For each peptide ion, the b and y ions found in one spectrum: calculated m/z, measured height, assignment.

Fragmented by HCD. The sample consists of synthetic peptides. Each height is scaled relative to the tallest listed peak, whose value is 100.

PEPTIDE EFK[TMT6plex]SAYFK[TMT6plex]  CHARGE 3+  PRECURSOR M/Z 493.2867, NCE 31
productMz:262.18; int:2.0; id:y2 2+ | productMz:277.12; int:2.0; id:b2 | productMz:317.69; int:2.0; id:b3 2+ | productMz:376.28; int:87.0; id:y1 | productMz:396.73; int:3.0; id:b5 2+ | productMz:523.34; int:94.0; id:y2 | productMz:601.37; int:20.0; id:y6 2+ | productMz:634.38; int:14.0; id:b3 | productMz:686.41; int:100.0; id:y3 | productMz:721.41; int:6.0; id:b4 |
productMz:757.44; int:12.0; id:y4 | productMz:792.45; int:11.0; id:b5 | productMz:844.48; int:6.0; id:y5

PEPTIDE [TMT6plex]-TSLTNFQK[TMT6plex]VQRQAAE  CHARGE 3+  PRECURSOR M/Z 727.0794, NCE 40
productMz:148.06; int:60.5; id:y1 | productMz:219.10; int:35.8; id:y2 | productMz:290.13; int:7.4; id:y3 | productMz:331.22; int:95.1; id:b1 | productMz:418.25; int:100.0; id:b2 | productMz:531.33; int:86.4; id:b3 | productMz:574.29; int:38.3; id:y5 | productMz:579.84; int:12.3; id:y8 2+ | productMz:632.38; int:65.4; id:b4 | productMz:643.87; int:8.6; id:y9 2+ |
productMz:689.91; int:43.2; id:b8 2+ | productMz:702.35; int:39.5; id:y6 | productMz:717.41; int:16.1; id:y10 2+ | productMz:739.44; int:19.8; id:b9 2+ | productMz:746.42; int:92.6; id:b5 | productMz:801.42; int:37.0; id:y7 | productMz:803.47; int:37.0; id:b10 2+ | productMz:881.49; int:9.9; id:y13 2+ | productMz:893.49; int:25.9; id:b6 | productMz:1021.55; int:22.2; id:b7 |
productMz:1158.68; int:11.1; id:y8

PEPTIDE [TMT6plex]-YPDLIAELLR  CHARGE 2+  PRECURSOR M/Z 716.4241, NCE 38
productMz:175.12; int:38.0; id:y1 | productMz:288.20; int:4.0; id:y2 | productMz:393.23; int:72.0; id:b1 | productMz:401.29; int:23.0; id:y3 | productMz:530.33; int:3.0; id:y4 | productMz:601.37; int:10.0; id:y5 | productMz:605.31; int:39.0; id:b3 | productMz:714.45; int:7.0; id:y6 | productMz:718.40; int:32.0; id:b4 | productMz:827.53; int:63.0; id:y7 |
productMz:831.48; int:17.0; id:b5 | productMz:902.52; int:14.0; id:b6 | productMz:942.56; int:7.0; id:y8 | productMz:1031.56; int:31.0; id:b7 | productMz:1039.61; int:100.0; id:y9 | productMz:1144.65; int:9.0; id:b8 | productMz:1257.73; int:5.0; id:b9

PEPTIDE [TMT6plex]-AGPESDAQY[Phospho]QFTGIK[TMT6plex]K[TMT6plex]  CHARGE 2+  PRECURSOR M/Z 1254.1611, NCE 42
productMz:301.21; int:91.0; id:b1 | productMz:358.23; int:66.0; id:b2 | productMz:376.28; int:68.0; id:y1 | productMz:455.28; int:9.0; id:b3 | productMz:584.32; int:44.0; id:b4 | productMz:671.36; int:15.0; id:b5 | productMz:733.53; int:60.0; id:y2 | productMz:786.38; int:100.0; id:b6 | productMz:846.62; int:12.0; id:y3 | productMz:857.42; int:18.0; id:b7 |
productMz:903.64; int:38.0; id:y4 | productMz:985.48; int:22.0; id:b8 | productMz:1004.69; int:24.0; id:y5 | productMz:1151.76; int:14.0; id:y6 | productMz:1279.81; int:9.0; id:y7

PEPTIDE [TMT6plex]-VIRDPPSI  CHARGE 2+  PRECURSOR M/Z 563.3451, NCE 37
productMz:132.10; int:4.0; id:y1 | productMz:219.13; int:5.0; id:y2 | productMz:316.19; int:30.0; id:y3 | productMz:329.24; int:15.0; id:b1 | productMz:357.23; int:100.0; id:b4 2+ | productMz:405.76; int:8.0; id:b5 2+ | productMz:413.24; int:90.0; id:y4 | productMz:442.32; int:10.0; id:b2 | productMz:454.28; int:10.0; id:b6 2+ | productMz:497.80; int:10.0; id:b7 2+ |
productMz:528.27; int:2.0; id:y5 | productMz:598.42; int:6.0; id:b3 | productMz:684.37; int:4.0; id:y6 | productMz:713.45; int:51.0; id:b4 | productMz:797.45; int:8.0; id:y7

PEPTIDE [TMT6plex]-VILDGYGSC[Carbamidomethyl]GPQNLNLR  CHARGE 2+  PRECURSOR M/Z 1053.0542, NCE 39
productMz:175.12; int:19.0; id:y1 | productMz:288.20; int:8.0; id:y2 | productMz:329.24; int:100.0; id:b1 | productMz:402.25; int:7.0; id:y3 | productMz:442.32; int:64.0; id:b2 | productMz:515.33; int:7.0; id:y4 | productMz:555.41; int:19.0; id:b3 | productMz:629.37; int:6.0; id:y5 | productMz:670.43; int:57.0; id:b4 | productMz:727.46; int:16.0; id:b5 |
productMz:854.48; int:8.0; id:y7 | productMz:890.52; int:13.0; id:b6 | productMz:911.51; int:13.0; id:y8 | productMz:947.54; int:8.0; id:b7 | productMz:1034.57; int:5.0; id:b8 | productMz:1071.54; int:6.0; id:y9 | productMz:1158.57; int:5.0; id:y10 | productMz:1194.60; int:7.0; id:b9 | productMz:1215.59; int:18.0; id:y11 | productMz:1251.62; int:10.0; id:b10 |
productMz:1378.65; int:6.0; id:y12 | productMz:1435.67; int:67.0; id:y13 | productMz:1550.70; int:13.0; id:y14 | productMz:1663.79; int:10.0; id:y15 | productMz:1776.87; int:8.0; id:y16

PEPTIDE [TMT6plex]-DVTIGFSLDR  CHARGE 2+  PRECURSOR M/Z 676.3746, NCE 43
productMz:175.12; int:100.0; id:y1 | productMz:290.15; int:6.0; id:y2 | productMz:345.20; int:61.0; id:b1 | productMz:444.27; int:25.0; id:b2 | productMz:490.26; int:4.0; id:y4 | productMz:545.31; int:49.0; id:b3 | productMz:658.40; int:16.0; id:b4 | productMz:694.35; int:11.0; id:y6 | productMz:715.42; int:43.0; id:b5 | productMz:807.44; int:6.0; id:y7 |
productMz:862.49; int:13.0; id:b6 | productMz:908.48; int:9.0; id:y8 | productMz:949.52; int:7.0; id:b7 | productMz:1007.55; int:19.0; id:y9 | productMz:1177.63; int:4.0; id:b9